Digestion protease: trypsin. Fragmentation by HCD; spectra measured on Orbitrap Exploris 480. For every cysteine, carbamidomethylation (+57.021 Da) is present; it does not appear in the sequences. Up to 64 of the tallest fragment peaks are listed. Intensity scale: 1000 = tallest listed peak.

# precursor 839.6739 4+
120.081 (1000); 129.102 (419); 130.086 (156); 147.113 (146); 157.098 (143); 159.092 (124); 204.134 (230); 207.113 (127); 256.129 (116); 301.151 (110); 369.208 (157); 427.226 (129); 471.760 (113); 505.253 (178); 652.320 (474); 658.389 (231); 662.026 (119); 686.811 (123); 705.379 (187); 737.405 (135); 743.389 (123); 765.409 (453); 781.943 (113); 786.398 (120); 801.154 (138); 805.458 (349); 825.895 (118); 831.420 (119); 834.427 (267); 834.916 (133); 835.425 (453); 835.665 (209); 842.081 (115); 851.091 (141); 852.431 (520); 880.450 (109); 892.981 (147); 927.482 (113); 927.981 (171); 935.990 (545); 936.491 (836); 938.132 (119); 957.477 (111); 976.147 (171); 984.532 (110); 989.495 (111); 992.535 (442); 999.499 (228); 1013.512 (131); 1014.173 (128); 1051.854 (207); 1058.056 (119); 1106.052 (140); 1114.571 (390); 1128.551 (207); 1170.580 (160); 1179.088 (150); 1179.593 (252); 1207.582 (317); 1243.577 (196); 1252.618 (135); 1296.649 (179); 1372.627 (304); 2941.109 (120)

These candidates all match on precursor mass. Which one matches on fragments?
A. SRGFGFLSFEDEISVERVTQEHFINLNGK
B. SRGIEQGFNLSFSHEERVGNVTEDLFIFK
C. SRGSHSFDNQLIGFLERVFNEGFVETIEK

It is A, SRGFGFLSFEDEISVERVTQEHFINLNGK.

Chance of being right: 99%
Assignments: 147.113 = y1 | 204.134 = y2 | 658.389 = y6 | 805.458 = y7 | 471.760 = y8++ | 935.990 = y16++ | 992.535 = y17++ | 662.026 = y17+++ | 1114.571 = y19++ | 743.389 = y19+++ | 1179.088 = y20++ | 786.398 = y20+++ | 1252.618 = y21++ | 835.425 = y21+++ | 505.253 = b5 | 652.320 = b6 | 765.409 = b7 | 852.431 = b8 | 999.499 = b9 | 1128.551 = b10 | 1243.577 = b11 | 1372.627 = b12 | 686.811 = b12++ | 1207.582 = b21++ | 851.091 = b22+++ | 1013.512 = b26+++ | 129.102 = y1-H2O | 130.086 = y1-NH3 | 301.151 = y3-NH3 | 927.482 = y16-NH3++ | 1106.052 = y19-NH3++ | 1170.580 = y20-NH3++ | 834.427 = b8-H2O | 737.405 = a7 | 120.081 = immonium F | 927.981 = y16-NH3++ M+1 | 936.491 = y16++ M+1 | 1179.593 = y20++ M+1